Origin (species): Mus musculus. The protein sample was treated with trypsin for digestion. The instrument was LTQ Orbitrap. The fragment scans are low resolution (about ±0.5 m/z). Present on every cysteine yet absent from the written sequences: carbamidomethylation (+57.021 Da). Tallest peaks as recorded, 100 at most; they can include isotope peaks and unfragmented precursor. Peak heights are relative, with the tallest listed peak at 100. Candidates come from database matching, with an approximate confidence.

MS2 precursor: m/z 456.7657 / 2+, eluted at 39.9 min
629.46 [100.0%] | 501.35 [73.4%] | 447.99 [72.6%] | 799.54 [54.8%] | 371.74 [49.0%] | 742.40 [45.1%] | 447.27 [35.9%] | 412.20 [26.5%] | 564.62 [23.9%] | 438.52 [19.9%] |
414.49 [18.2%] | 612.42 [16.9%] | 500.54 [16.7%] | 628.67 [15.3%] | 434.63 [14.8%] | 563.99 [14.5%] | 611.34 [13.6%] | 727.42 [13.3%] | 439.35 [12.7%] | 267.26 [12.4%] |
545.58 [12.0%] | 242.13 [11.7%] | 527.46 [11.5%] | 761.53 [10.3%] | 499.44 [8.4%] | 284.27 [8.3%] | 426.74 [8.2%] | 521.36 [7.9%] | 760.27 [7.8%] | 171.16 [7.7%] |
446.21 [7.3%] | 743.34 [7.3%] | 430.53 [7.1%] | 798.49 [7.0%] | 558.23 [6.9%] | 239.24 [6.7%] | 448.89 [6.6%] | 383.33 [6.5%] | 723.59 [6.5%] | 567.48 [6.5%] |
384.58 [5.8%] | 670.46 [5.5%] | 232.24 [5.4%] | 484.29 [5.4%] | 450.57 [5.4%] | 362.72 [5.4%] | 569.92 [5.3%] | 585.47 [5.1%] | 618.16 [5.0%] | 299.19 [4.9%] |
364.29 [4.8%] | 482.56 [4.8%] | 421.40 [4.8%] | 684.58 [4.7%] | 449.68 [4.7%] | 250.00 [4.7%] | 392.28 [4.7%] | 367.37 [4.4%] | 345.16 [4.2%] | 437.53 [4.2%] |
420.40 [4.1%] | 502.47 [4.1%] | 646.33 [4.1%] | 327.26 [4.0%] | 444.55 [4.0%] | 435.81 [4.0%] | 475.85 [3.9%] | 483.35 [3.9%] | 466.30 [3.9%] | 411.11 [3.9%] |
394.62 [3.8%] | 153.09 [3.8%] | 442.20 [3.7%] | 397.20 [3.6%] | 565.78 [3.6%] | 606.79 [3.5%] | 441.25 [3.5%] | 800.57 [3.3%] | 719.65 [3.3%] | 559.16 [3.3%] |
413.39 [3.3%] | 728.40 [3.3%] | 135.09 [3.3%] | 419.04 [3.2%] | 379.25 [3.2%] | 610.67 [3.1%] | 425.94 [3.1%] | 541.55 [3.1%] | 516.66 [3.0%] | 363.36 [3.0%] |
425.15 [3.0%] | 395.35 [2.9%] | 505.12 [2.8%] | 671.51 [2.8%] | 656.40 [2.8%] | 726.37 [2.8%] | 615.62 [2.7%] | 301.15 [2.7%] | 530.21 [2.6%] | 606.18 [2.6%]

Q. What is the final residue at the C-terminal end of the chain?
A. K = lysine.

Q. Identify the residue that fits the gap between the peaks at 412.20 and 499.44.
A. Subtraction gives 87.24, which matches the residue mass of serine (S) (87.03).

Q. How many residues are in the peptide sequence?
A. A total of 8 residues.

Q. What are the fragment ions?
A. 171.16 b_2 | 267.26 y_2 | 284.27 b_3 | 371.74 y_6 2+ | 395.35 b_4-NH3 | 412.20 b_4 | 413.39 b_4 iso1 | 414.49 y_3 | 447.99 prec-H2O 2+ | 499.44 b_5 | 501.35 y_4 | 502.47 y_4 iso1 | 611.34 y_5-H2O | 612.42 y_5-NH3 | 629.46 y_5 | 742.40 y_6 | 799.54 y_7 | 800.57 y_7 iso1

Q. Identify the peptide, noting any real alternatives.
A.
1. LGIQSFNK(+6) (firm)

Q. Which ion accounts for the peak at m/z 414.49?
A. You are looking at y_3 at m/z 414.49, which corresponds to the last 3 residues (FNK), charge 1+.

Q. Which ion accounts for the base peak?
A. m/z 629.46 is labelled y_5, which refers to the last 5 residues (QSFNK), charge 1+.

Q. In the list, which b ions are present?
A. b2, b3, b4 and b5.